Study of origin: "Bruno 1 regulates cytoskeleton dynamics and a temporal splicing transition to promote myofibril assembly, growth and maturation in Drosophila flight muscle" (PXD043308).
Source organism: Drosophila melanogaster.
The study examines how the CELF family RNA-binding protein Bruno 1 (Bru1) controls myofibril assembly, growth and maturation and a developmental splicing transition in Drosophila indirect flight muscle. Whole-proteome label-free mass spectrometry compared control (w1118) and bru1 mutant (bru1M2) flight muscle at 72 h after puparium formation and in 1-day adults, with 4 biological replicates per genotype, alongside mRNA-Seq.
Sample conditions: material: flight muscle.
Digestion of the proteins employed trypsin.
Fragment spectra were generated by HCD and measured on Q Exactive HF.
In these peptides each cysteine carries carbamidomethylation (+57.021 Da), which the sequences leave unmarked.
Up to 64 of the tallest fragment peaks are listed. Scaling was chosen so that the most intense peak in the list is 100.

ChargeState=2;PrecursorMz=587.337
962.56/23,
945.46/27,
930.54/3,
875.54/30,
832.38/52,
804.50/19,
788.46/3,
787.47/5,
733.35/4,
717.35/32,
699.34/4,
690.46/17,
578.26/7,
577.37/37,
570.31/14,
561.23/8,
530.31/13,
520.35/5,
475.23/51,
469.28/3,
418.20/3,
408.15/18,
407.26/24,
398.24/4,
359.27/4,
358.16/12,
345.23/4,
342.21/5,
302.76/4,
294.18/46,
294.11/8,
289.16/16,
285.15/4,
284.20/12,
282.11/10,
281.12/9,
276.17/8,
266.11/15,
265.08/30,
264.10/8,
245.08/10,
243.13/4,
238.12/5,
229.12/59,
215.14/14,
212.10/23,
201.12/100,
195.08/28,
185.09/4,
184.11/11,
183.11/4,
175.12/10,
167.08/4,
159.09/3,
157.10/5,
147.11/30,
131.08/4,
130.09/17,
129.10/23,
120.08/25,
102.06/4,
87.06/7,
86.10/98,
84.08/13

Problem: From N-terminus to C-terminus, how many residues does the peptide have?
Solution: 11 residues.

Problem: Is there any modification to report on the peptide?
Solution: No, there is none to report.

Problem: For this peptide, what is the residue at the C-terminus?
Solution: The residue is lysine (K).

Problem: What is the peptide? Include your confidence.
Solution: NPSANLGLIFK (confident, 99%)

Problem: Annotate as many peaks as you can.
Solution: 84.08 = imm. K-NH3, 86.10 = imm. L/I, 87.06 = a1+, 120.08 = imm. F, 129.10 = y1-H2O+, 130.09 = y1-NH3+, 147.11 = y1+, 157.10 = internal PS-CO, 167.08 = internal PS-H2O, 184.11 = a2+, 185.09 = internal PS, 195.08 = b2-NH3+, 212.10 = b2+, 276.17 = y2-H2O+, 281.12 = b3-H2O+, 282.11 = b3-NH3+, 284.20 = internal LGL, 285.15 = internal NLG, 294.18 = y2+, 398.24 = internal NLGL, 407.26 = y3+, 520.35 = y4+, 530.31 = y10++, 577.37 = y5+, 690.46 = y6+, 787.47 = y7-NH3+, 804.50 = y7+, 875.54 = y8+, 962.56 = y9+

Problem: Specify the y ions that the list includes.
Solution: y1, y2, y3, y4, y5, y6, y7, y8, y9 and y10.

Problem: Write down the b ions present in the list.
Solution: b2.